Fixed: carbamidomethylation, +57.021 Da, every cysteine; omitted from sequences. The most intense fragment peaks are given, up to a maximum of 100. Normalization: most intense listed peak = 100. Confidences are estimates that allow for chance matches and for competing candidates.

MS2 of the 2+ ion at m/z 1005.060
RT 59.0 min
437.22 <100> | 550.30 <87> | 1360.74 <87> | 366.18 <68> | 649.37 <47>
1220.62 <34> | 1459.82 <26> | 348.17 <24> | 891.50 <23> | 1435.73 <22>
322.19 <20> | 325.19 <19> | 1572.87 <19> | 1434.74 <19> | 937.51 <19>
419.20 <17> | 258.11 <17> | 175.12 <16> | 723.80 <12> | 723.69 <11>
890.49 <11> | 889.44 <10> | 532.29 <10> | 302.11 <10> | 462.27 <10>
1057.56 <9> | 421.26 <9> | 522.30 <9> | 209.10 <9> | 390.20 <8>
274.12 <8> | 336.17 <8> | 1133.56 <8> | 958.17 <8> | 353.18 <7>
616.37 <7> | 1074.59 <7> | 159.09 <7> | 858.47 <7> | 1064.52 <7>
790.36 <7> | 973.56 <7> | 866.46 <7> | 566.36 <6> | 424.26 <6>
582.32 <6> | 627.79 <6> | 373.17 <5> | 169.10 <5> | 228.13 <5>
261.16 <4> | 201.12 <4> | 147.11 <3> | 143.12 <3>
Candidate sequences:
1. EVHAIVPVQVASYLLNEK | 99%
Mods: none | Chemical formula: C92H149N23O27 | Calculated monoisotopic mass: 2008.0993 Da | Observed mass: 2008.105 Da
Marked peaks: 147.11 y1, 390.20 y3, 616.37 y5, 866.46 y7, 937.51 y8, 1360.74 y12, 1459.82 y13, 1572.87 y14, 366.18 b3, 437.22 b4, 550.30 b5, 649.37 b6, 973.56 b9, 373.17 y3-17, 348.17 b3-18, 419.20 b4-18, 532.29 b5-18, 858.47 b16-18^2, 201.12 a2, 209.10 internal HA, 228.13 internal VQ, 322.19 internal HAI, 325.19 internal PVQ, 421.26 internal VHAI, 424.26 internal VPVQ, 582.32 internal PVQVAS

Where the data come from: Proteolytic enzyme: trypsin. Instrument and fragmentation method: Q Exactive HF, HCD.